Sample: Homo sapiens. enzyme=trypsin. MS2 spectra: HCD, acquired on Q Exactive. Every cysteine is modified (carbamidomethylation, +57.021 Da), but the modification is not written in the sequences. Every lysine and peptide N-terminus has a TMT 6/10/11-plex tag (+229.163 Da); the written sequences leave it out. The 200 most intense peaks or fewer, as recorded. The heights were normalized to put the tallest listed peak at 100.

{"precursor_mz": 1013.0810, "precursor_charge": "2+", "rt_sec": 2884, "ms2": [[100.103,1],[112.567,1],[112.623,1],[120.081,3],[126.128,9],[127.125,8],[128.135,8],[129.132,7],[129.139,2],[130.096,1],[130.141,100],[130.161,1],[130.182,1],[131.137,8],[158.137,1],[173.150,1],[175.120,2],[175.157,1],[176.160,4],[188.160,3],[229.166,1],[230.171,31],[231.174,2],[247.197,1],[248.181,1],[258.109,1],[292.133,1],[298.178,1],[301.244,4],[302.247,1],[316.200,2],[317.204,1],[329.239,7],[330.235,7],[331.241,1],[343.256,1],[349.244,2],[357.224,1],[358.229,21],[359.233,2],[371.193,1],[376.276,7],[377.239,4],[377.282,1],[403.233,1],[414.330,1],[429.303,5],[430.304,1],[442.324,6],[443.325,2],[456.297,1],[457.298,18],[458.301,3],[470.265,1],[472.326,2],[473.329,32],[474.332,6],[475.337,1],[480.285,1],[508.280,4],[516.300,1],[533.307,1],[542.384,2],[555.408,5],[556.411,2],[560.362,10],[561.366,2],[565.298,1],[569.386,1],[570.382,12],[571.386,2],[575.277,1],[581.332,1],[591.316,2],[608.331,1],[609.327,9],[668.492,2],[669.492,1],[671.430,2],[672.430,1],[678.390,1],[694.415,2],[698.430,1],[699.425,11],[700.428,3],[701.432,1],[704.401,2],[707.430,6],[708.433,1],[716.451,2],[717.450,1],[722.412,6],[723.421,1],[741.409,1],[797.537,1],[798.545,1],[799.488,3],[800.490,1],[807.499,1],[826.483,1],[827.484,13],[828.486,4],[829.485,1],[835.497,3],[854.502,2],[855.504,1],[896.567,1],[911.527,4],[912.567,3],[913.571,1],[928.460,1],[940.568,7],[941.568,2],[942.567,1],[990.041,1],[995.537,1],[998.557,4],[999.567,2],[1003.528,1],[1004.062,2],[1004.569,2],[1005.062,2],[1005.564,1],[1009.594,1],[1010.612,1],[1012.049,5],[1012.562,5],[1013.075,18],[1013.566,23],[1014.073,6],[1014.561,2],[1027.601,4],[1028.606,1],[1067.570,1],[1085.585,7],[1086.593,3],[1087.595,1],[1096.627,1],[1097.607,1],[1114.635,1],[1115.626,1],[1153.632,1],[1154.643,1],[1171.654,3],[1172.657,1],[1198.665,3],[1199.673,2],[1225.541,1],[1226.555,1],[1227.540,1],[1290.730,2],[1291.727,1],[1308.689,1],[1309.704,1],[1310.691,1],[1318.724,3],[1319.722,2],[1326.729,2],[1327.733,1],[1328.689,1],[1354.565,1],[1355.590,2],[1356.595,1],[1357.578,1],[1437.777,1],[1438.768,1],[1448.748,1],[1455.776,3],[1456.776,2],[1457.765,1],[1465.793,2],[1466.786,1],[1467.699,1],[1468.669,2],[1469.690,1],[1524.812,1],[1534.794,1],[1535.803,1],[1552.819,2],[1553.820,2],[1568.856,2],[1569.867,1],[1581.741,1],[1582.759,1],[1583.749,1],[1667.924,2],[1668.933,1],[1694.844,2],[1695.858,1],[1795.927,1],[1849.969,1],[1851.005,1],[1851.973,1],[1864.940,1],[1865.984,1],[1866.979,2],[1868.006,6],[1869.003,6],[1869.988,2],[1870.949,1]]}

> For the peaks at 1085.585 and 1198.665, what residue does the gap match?
The observed gap, 113.080, agrees with the residue mass of leucine or isoleucine (L/I), 113.084.

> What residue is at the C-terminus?
The residue is lysine (K).

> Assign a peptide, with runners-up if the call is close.
* QVIEQLSSGFFSPK (99%)

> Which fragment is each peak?
376.276: y1; 473.329: y2; 560.362: y3; 707.430: y4; 854.502: y5; 911.527: y6; 998.557: y7; 1085.585: y8; 1198.665: y9; 1326.729: y10; 1455.776: y11; 1568.856: y12; 1667.924: y13; 358.229: b1; 457.298: b2; 570.382: b3; 699.425: b4; 827.484: b5; 940.568: b6; 1027.601: b7; 1114.635: b8; 1171.654: b9; 1318.724: b10; 1465.793: b11; 1552.819: b12; 1067.570: y8-H2O; 1309.704: y10-NH3; 1009.594: b7-H2O; 1096.627: b8-H2O; 1097.607: b8-NH3; 1535.803: b12-NH3; 330.235: a1; 429.303: a2; 542.384: a3; 671.430: a4; 799.488: a5; 912.567: a6; 1290.730: a10; 1004.062: parent-H2O++; 1013.075: parent++; 258.109: int EQ; 371.193: int IEQ; 470.265: int VIEQ; 120.081: imm. F; 230.171: tag ion; 126.128: reporter; 127.125: reporter; 128.135: reporter; 129.132: reporter; 129.139: reporter; 130.141: reporter; 131.137: reporter; 231.174: tag ion M+1; 331.241: a1 M+1; 359.233: b1 M+1; 377.282: y1 M+1; 430.304: a2 M+1; 458.301: b2 M+1; 474.332: y2 M+1; 475.337: y2 M+2; 561.366: y3 M+1; 571.386: b3 M+1; 672.430: a4 M+1; 700.428: b4 M+1; 701.432: b4 M+2; 708.433: y4 M+1; 800.490: a5 M+1; 828.486: b5 M+1; 829.485: b5 M+2; 855.504: y5 M+1; 913.571: a6 M+1; 941.568: b6 M+1; 942.567: b6 M+2; 999.567: y7 M+1; 1004.569: parent-H2O++ M+1; 1028.606: b7 M+1; 1086.593: y8 M+1; 1087.595: y8 M+2; 1172.657: b9 M+1; 1199.673: y9 M+1; 1291.727: a10 M+1; 1319.722: b10 M+1; 1327.733: y10 M+1; 1456.776: y11 M+1; 1466.786: b11 M+1; 1553.820: b12 M+1; 1569.867: y12 M+1; 1668.933: y13 M+1

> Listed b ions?
b1, b2, b3, b4, b5, b6, b7, b8, b9, b10, b11 and b12.

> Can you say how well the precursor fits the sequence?
+6.2 ppm, based on a calculated m/z of 1013.0747.

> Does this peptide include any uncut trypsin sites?
No missed cleavages.